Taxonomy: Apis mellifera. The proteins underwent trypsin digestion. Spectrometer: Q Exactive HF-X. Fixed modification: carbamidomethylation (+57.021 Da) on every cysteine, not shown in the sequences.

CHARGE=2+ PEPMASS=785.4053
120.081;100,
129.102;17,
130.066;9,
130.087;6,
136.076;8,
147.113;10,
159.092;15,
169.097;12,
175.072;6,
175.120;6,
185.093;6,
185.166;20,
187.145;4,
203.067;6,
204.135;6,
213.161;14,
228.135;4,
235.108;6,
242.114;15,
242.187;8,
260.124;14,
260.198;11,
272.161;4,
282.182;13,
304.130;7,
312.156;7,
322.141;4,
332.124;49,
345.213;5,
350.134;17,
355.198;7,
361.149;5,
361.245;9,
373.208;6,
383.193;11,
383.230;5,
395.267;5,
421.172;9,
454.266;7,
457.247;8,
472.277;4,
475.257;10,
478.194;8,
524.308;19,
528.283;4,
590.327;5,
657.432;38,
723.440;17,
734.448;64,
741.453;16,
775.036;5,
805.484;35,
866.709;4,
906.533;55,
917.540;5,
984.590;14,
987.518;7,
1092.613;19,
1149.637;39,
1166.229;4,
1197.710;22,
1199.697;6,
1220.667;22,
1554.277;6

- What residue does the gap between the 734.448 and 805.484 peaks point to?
  It works out to 71.036, which fits alanine (A) (residue mass 71.037).

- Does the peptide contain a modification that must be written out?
  No, nothing to report.

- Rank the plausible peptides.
  DSFAGWTAPIYTLK (confident, 99%)

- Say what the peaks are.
  120.081 -> Imm-F, 129.102 -> y1-H2O, 130.087 -> y1-NH3, 136.076 -> Imm-Y, 147.113 -> y1, 159.092 -> Imm-W, 169.097 -> int. AP, 175.072 -> a2, 203.067 -> b2, 235.108 -> int. SF, 242.187 -> y2-H2O, 260.198 -> y2, 282.182 -> int. API, 322.141 -> a3, 332.124 -> b3-H2O, 350.134 -> b3, 361.245 -> y3, 383.230 -> int. TAPI, 421.172 -> b4, 475.257 -> int. PIYT, 478.194 -> b5, 524.308 -> y4, 734.448 -> y6, 805.484 -> y7, 906.533 -> y8, 1092.613 -> y9, 1149.637 -> y10, 1220.667 -> y11

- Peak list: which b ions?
  b2, b3, b4 and b5.

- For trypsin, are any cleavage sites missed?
  Zero.

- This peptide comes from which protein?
  Transferrin (Tsf1, Q86PH6), residues 502 to 515.